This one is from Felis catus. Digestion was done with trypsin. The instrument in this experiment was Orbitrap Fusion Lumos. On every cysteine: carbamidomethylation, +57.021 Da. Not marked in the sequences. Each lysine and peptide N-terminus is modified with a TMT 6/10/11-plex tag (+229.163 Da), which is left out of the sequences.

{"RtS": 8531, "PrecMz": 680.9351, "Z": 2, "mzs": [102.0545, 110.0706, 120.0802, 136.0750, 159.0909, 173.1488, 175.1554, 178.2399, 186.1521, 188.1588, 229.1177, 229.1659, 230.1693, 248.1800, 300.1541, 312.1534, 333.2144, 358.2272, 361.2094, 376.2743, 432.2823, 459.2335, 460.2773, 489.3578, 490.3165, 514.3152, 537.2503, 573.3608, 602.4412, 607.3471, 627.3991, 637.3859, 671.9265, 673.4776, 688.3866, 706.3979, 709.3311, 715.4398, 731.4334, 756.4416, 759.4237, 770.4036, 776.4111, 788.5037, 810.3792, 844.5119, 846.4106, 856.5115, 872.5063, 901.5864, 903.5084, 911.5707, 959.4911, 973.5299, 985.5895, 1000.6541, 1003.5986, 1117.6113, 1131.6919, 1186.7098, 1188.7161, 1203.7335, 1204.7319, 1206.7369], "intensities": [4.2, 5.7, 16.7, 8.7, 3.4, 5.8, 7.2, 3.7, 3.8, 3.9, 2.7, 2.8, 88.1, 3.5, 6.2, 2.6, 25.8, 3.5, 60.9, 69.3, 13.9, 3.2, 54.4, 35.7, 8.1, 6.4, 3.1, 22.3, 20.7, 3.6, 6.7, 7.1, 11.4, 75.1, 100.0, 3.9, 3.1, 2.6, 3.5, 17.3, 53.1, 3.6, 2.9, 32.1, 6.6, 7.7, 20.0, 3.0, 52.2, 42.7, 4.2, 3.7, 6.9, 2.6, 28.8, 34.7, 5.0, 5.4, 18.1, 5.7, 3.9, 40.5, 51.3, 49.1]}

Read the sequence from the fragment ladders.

Precursor neutral mass is 1359.856 Da (m/z 680.9351, charge state 2+).

Beginning at water plus a proton (19.018), read the y ions from the C-terminus:
y1 376.2743: +357.2565 = K(+229.16)
y2 489.3578: +113.0835 = L/I
y3 602.4412: +113.0834 = L/I
y4 673.4776: +71.0364 = A
y5 788.5037: +115.0261 = D
y6 901.5864: +113.0827 = L/I
y7 1000.6541: +99.0677 = V
Whole peptide (MH+) minus the last y ion: 360.21 = M with the terminal +229.16

b ions read from the N-terminal end; the starting point is a proton (1.007):
b1 361.2094: +360.2021 = M with the terminal +229.16
b2 460.2773: +99.0679 = V
b3 573.3608: +113.0835 = L/I
b4 688.3866: +115.0258 = D
b5 759.4237: +71.0371 = A
b6 872.5063: +113.0826 = L/I
b7 985.5895: +113.0832 = L/I
From the last b ion up to MH+ less water: 357.26 = K(+229.16)

Record: peptide MVLDALIK, matched; mass 1359.857 Da, calculated. Caveat: nothing in these steps tells L from I.

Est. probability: 99%
Annotation:
ion	m/z
int LD	229.1177
intact tag	230.1693
int LDA	300.1541
a1	333.2144
b1	361.2094
y1	376.2743
a2	432.2823
b2	460.2773
y2	489.3578
b3	573.3608
y3	602.4412
precursor-H2O 2+	671.9265
y4	673.4776
b4	688.3866
a5	731.4334
b5	759.4237
y5	788.5037
a6	844.5119
b6	872.5063
y6	901.5864
b7	985.5895
y7	1000.6541